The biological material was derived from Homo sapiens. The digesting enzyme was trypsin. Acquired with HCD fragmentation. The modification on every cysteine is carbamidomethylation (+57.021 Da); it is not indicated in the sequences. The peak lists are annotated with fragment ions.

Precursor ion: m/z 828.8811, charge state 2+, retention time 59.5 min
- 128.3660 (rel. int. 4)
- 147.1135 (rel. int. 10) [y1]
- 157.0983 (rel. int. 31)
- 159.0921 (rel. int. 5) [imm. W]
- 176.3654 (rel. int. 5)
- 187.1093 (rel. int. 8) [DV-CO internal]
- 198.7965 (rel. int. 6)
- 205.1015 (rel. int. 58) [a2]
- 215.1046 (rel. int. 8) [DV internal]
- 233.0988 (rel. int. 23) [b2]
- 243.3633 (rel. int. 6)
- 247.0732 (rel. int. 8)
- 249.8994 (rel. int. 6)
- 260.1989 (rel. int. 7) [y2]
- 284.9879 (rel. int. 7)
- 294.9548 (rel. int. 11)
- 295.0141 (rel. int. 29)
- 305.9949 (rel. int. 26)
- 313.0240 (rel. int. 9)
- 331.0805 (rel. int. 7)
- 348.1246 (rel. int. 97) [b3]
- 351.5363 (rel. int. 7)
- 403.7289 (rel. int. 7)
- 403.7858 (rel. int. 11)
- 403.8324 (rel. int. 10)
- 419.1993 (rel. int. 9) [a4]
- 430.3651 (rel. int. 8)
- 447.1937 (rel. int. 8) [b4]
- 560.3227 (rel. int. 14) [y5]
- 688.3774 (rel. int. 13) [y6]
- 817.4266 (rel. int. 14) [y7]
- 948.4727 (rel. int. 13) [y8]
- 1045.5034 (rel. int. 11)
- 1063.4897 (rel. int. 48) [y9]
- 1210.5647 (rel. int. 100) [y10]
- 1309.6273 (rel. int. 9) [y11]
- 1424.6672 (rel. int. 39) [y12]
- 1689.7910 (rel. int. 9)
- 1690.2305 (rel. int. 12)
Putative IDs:
- TMDVFDMEQGGWLK (prob. 0.99)
Modifications: none | Calculated mass: 1655.7324 Da | Source protein: Kelch domain-containing protein 8A (KLHDC8A, Q8IYD2) | Protein positions: 244-257 | Order not shown by the fragments: T1-M2, G10-W12